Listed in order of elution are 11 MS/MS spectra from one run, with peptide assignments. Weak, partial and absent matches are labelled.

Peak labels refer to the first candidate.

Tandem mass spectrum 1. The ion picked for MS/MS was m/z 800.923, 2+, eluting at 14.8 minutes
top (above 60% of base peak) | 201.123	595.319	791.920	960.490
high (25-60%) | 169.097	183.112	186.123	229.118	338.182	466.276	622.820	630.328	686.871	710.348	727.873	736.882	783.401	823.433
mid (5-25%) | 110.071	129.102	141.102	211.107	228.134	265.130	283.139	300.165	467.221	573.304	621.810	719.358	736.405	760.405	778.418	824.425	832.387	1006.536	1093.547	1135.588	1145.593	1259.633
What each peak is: y3 at 466.28; y4 at 595.32; y5 at 710.35; y6 at 823.43; y7 at 960.49; y8 at 1145.59; y8++ at 573.30; y9 at 1259.63; y9++ at 630.33; y10++ at 686.87; y11++ at 736.41; b2 at 229.12; b6 at 778.42; b8 at 1006.54; b9 at 1135.59; b11++ at 727.87; y1-H2O at 129.10; y9-NH3++ at 621.81; b2-H2O at 211.11; b6-H2O at 760.41; b11-NH3++ at 719.36; a2 at 201.12; precursor-H2O++ at 791.92; int LN at 228.13; int NK[+57.0215] at 300.17; imm. H at 110.07
Possible identities:
#1 EVLNK[+57.0215]HIDEYRK (likely)
Neutral mass: 1599.831 Da

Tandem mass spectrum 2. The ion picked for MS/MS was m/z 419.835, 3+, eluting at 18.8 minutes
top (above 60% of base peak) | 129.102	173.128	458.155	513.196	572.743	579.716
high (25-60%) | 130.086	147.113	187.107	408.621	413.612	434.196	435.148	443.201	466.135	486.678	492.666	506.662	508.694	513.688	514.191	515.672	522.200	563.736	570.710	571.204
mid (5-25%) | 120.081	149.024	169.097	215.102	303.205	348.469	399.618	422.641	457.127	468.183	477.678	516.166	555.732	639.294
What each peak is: y1 at 147.11; y3 at 303.21; y9++ at 486.68; y10++ at 522.20; y10+++ at 348.47; y11++ at 579.72; b2 at 215.10; y1-H2O at 129.10; y1-NH3 at 130.09; y9-H2O++ at 477.68; y10-H2O++ at 513.20; y10-NH3++ at 513.69; y11-H2O++ at 570.71; y11-NH3++ at 571.20; a2 at 187.11; y10-NH3++ isotope at 514.19
Possible identities:
#1 VDAGMC[+57.0215]GPEGVK plus a calcium ion in place of two protons (+37.947 Da), site not determined (toss-up)
Neutral mass: 1256.483 Da

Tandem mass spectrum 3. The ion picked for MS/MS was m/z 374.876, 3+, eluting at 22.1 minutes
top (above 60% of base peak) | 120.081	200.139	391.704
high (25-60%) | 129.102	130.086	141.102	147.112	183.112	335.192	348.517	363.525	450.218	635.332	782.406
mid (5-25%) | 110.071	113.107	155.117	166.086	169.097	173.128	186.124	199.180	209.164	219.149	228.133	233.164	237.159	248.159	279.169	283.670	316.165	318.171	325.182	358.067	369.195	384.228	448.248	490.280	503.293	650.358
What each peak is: y1 at 147.11; y2 at 248.16; y3 at 335.19; y4 at 450.22; y5 at 635.33; y5++ at 318.17; y6 at 782.41; y6++ at 391.70; y7++ at 448.25; b2 at 228.13; y1-H2O at 129.10; y1-NH3 at 130.09; a2 at 200.14; imm. F at 120.08
Possible identities:
#1 NLLFK[+57.0215]DSTK (likely)
Neutral mass: 1121.606 Da

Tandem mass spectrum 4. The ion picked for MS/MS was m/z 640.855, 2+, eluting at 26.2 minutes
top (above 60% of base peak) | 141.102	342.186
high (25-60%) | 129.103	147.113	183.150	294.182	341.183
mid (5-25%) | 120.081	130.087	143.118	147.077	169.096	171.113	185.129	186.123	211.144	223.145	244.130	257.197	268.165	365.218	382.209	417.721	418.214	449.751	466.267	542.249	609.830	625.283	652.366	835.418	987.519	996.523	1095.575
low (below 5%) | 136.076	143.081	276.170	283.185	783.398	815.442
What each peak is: y1 at 147.11; y2 at 294.18; y3 at 365.22; y4 at 466.27; y6 at 652.37; y7 at 783.40; y10 at 996.52; y11 at 1095.58; b8 at 815.44; b10 at 987.52; y1-H2O at 129.10; y1-NH3 at 130.09; y2-H2O at 276.17; b2-NH3 at 268.17; b4-NH3 at 382.21; b9-H2O++ at 449.75; a2 at 257.20; imm. F at 120.08
Possible identities:
#1 K[+57.0215]VGGVMSVTAFK (toss-up)
#2 [+57.0215]-KVGGVMSVTAFK (long shot)
The doubt is over which residue is modified.
Species: Salmo salar; Neutral mass: 1279.695 Da

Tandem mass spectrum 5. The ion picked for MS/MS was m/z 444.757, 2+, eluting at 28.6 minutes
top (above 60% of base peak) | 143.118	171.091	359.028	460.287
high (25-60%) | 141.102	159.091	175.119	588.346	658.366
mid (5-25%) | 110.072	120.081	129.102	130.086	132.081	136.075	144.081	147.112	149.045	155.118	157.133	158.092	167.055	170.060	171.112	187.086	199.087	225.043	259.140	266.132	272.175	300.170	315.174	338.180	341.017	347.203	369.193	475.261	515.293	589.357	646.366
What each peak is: y1 at 175.12; y4 at 475.26; y5 at 588.35; b2 at 300.17; y1-NH3 at 158.09; a2 at 272.18; imm. W at 159.09
Possible identities:
#1 LWITQAR isolated at M+1 (toss-up)
#2 LWLDKGR isolated at M+1 (long shot)
More than one sequence is compatible with the scan.
Neutral mass: 887.499 Da (M+1 peak)

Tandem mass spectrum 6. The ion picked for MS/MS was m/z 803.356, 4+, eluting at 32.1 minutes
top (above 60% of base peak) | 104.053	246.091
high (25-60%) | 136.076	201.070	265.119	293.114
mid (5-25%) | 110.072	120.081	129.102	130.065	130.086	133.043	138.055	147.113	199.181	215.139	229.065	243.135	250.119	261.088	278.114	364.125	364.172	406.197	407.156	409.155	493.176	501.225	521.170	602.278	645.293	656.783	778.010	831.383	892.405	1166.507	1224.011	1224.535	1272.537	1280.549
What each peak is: y1 at 147.11; y3 at 364.17; y4 at 501.23; y5 at 602.28; y7 at 831.38; y11++ at 645.29; y21++ at 1166.51; y21+++ at 778.01; y22++ at 1224.01; y23++ at 1280.55; b2 at 246.09; b3 at 409.16; y1-H2O at 129.10; y1-NH3 at 130.09; y11-NH3 at 1272.54; b2-NH3 at 229.07; b4-NH3 at 521.17; int EL-CO at 215.14; int EL at 243.14; int NY-CO at 250.12; int YE-CO at 265.12; int NY at 278.11; int YE at 293.11; int YEL at 406.20; int NYE at 407.16; imm. M at 104.05; imm. H at 110.07; imm. C(cam) at 133.04; imm. Y at 136.08
Possible identities:
#1 MNYELLDSN[-17.0265]ARPTATC[+57.0215]TTNGWTQTHGC[+57.0215]K (long shot)
#2 MNYELLDSNARPTATC[+57.0215]TTN[-17.0265]GWTQTHGC[+57.0215]K (long shot)
The doubt is over which residue is modified.
Neutral mass: 3209.395 Da

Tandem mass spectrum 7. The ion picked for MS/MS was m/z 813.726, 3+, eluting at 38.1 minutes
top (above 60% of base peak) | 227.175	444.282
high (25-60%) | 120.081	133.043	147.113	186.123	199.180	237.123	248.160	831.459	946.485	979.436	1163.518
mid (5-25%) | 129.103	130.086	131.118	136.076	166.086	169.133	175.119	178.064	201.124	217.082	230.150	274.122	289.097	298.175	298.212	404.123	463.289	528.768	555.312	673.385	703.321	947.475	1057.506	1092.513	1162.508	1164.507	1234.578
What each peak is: y1 at 147.11; y2 at 248.16; y4 at 444.28; y6 at 673.39; y8 at 831.46; y9 at 946.49; y11 at 1234.58; b6 at 703.32; b8 at 979.44; b9 at 1092.51; y1-H2O at 129.10; y1-NH3 at 130.09; y2-H2O at 230.15; y5-NH3 at 555.31; y10-NH3 at 1057.51; y10-H2O++ at 528.77; a2 at 201.12; int LL-CO at 199.18; int LL at 227.18; int LC[+57.0215] at 274.12; int C[+57.0215]Q at 289.10; int PVT at 298.18; int C[+57.0215]QD at 404.12; imm. F at 120.08; imm. C(cam) at 133.04
Possible identities:
#1 DLK[+57.0215]SSDFELLC[+57.0215]QDGTTQPVTK (toss-up)
#2 [+57.0215]-DLKSSDFELLC[+57.0215]QDGTTQPVTK (long shot)
The doubt is over which residue is modified.
Neutral mass: 2438.156 Da

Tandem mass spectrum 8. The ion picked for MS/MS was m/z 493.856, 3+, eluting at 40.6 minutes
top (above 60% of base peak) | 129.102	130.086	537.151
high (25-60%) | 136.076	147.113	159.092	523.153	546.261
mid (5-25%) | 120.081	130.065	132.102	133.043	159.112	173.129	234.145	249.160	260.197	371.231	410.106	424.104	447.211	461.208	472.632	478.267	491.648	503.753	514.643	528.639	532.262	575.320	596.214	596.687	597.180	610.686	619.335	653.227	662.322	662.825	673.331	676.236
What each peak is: y1 at 147.11; y2 at 260.20; y1-H2O at 129.10; y1-NH3 at 130.09; a1 at 133.04; imm. F at 120.08; imm. W at 159.09
Possible identities:
#1 C[+57.0215]GWC[+57.0215]MNPEFLK plus a calcium ion in place of two protons (+37.947 Da), site not determined (toss-up)
Neutral mass: 1478.546 Da

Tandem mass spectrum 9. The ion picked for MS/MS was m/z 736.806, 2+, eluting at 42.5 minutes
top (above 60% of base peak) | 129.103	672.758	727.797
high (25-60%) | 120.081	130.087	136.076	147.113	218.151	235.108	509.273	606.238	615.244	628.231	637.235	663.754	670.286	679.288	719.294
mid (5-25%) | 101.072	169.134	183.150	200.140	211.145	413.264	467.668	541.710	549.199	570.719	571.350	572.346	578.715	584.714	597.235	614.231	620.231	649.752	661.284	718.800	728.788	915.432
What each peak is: y1 at 147.11; y2 at 218.15; y5 at 509.27; y12++ at 679.29; y1-H2O at 129.10; y1-NH3 at 130.09; y2-H2O at 200.14; y12-H2O++ at 670.29; a2 at 235.11; precursor-H2O++ at 727.80; imm. F at 120.08; imm. Y at 136.08
Possible identities:
#1 DFNLFSSDGYAAK with a potassium ion in place of a proton (+37.956 Da); the site is not settled (long shot)
Neutral mass: 1471.597 Da

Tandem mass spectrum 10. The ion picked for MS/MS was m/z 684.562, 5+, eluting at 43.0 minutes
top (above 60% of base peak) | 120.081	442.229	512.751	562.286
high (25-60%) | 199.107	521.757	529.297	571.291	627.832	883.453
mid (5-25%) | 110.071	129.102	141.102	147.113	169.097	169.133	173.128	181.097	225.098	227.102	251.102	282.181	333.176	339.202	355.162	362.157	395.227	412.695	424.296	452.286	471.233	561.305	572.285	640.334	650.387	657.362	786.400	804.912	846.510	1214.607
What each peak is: no assignments
Possible identities: no peptide assigned
Neutral mass: 3417.774 Da

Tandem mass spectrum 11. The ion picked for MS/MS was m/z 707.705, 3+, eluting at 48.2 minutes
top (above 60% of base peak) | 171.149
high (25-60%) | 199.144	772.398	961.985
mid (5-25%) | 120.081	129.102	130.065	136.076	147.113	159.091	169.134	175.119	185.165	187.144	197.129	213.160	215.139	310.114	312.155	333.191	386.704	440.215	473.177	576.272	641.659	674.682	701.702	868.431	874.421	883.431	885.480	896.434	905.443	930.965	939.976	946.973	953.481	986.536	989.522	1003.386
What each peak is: no assignments
Possible identities: no confident match
Neutral mass: 2120.093 Da

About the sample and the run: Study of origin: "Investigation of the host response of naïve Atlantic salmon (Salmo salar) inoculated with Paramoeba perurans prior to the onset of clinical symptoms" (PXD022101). The material is from Salmo salar. Experimental condition: material: blood serum. Enzymatic digestion was performed using trypsin. Note that the data were acquired on Q Exactive with HCD fragmentation.